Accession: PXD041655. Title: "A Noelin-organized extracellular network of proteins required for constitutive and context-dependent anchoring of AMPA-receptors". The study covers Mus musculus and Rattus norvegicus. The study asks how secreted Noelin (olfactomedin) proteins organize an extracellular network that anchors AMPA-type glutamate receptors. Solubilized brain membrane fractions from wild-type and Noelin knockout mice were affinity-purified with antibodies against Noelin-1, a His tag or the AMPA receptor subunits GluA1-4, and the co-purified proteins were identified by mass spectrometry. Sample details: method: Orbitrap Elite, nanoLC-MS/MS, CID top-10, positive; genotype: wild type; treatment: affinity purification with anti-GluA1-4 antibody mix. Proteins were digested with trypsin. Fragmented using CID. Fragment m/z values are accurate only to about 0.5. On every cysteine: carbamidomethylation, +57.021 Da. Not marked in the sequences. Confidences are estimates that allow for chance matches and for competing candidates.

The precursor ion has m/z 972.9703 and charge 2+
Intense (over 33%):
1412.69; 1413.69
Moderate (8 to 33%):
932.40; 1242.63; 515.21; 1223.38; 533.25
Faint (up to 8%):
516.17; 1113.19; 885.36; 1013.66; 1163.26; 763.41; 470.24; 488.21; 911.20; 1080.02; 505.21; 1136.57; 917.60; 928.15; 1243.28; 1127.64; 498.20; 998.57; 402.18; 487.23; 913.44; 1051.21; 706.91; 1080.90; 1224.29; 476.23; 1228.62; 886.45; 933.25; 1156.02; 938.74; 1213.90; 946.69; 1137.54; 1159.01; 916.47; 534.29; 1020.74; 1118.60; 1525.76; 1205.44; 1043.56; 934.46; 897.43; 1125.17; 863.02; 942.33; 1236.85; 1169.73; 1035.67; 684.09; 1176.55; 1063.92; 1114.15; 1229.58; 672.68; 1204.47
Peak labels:
476.23 → y4
885.36 → y7 +S(+27.99)MY
998.57 → y8 +I
1127.64 → y9 +E
1228.62 → y10 +T
1412.69 → y12 +PS
706.91 → y12(2+)
1525.76 → y13 +L
763.41 → y13(2+)
533.25 → b5
402.18 → b4-H2O
515.21 → b5-H2O
1043.56 → b10-NH3
505.21 → a5
534.29 → b5+i
886.45 → y7+i
1229.58 → y10+i
1413.69 → y12+i
First choice: GFNTLPSTEIS(+27.99)MYTLSR (25%); GFNTLPSTEISMYTLS(+27.99)R (5%); other (70%)
The peaks do not settle the modification site.